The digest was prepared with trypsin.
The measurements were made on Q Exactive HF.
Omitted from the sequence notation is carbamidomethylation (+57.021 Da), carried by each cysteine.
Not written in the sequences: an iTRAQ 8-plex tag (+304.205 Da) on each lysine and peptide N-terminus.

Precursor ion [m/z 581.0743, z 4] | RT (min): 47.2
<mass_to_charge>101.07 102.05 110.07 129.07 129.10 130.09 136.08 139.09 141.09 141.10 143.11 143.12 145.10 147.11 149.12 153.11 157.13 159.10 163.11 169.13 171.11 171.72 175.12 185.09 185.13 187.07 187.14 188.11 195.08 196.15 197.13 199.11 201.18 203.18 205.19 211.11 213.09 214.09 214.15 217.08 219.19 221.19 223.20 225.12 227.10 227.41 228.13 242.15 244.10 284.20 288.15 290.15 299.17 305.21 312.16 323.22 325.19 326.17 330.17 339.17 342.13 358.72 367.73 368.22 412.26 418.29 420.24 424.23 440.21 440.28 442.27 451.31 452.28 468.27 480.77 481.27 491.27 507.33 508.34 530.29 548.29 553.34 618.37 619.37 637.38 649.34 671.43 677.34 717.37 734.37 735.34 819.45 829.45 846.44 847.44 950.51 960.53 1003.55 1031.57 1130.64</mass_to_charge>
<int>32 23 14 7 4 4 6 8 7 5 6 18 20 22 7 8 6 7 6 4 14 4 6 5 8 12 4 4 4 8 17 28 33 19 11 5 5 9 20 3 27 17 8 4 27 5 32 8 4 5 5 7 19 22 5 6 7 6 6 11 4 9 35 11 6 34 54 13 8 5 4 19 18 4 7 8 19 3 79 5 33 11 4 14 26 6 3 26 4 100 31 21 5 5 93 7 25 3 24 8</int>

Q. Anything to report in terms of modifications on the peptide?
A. The answer is no.

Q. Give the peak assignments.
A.
451.31: y1
508.34: y2
637.38: y3
367.73: y4^2
950.51: y6
420.24: b1
491.27: b2
548.29: b3
677.34: b4
734.37: b5
847.44: b6
960.53: b7
1031.57: b8
1130.64: b9
619.37: y3-H2O
358.72: y4-H2O^2
530.29: b3-H2O
829.45: b6-H2O
649.34: a4
819.45: a6
284.20: int(GLL)
299.17: int(AVQ)
342.13: int(DPE)
101.07: imm(Q)
102.05: imm(E)
305.21: intact tag

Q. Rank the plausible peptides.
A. DAGEGLLAVQITDPEGK [99%]